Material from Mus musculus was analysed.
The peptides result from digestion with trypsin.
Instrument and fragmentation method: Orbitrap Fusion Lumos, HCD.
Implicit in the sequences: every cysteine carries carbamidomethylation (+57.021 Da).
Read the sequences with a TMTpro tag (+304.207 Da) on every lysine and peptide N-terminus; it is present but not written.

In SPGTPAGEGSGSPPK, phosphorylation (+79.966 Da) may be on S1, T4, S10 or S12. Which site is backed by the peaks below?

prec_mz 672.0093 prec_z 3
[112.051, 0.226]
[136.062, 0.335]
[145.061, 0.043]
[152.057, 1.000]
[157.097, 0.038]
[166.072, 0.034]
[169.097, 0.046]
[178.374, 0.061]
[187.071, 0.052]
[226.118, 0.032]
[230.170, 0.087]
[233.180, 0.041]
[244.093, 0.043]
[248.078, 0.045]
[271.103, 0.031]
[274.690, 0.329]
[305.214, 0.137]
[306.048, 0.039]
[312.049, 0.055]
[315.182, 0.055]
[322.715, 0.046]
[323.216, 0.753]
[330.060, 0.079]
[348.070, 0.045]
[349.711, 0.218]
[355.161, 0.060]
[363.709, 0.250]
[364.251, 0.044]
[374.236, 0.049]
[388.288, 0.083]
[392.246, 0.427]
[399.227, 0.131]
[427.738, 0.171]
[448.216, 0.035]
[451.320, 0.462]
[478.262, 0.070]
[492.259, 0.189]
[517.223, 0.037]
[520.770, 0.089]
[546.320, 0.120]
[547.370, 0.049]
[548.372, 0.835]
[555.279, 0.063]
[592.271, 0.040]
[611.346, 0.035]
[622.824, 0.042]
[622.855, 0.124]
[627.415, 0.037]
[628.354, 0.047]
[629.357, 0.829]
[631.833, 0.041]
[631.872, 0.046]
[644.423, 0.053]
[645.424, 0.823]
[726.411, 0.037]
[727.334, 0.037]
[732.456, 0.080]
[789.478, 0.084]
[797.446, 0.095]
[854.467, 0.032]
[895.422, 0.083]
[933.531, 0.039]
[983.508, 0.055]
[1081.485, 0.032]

The location is T4: SPGT[+79.9663]PAGEGSGSPPK. It is T4, and not S1, that fits b1 at 392.246 and b3 at 546.320. T4 accounts for b4 at 727.334, b6 at 895.422 and y7 at 933.531, which S10 cannot do. When tested against y4 at 732.456, y5 at 789.478 and b6 at 895.422, the placement at T4 holds and the placement at S12 does not.

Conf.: confident, 99%
Labelled peaks:
| m/z | ion |
|---|---|
| 145.06 | int(GS) |
| 169.10 | int(PA) |
| 187.07 | int(GE) |
| 226.12 | int(PAG) |
| 244.09 | int(GEG) |
| 274.69 | y2(2+) |
| 305.21 | tag ion |
| 323.22 | y3(2+) |
| 355.16 | int(PAGE) |
| 364.25 | a1 |
| 392.25 | b1 |
| 451.32 | y1 |
| 546.32 | b3 |
| 548.37 | y2 |
| 627.42 | y3-H2O |
| 629.36 | b4-H3PO4 |
| 645.42 | y3 |
| 726.41 | b5-H3PO4 |
| 727.33 | b4 |
| 732.46 | y4 |
| 789.48 | y5 |
| 797.45 | b6-H3PO4 |
| 854.47 | b7-H3PO4 |
| 895.42 | b6 |
| 933.53 | y7 |
| 983.51 | b8-H3PO4 |
| 1081.49 | b8 |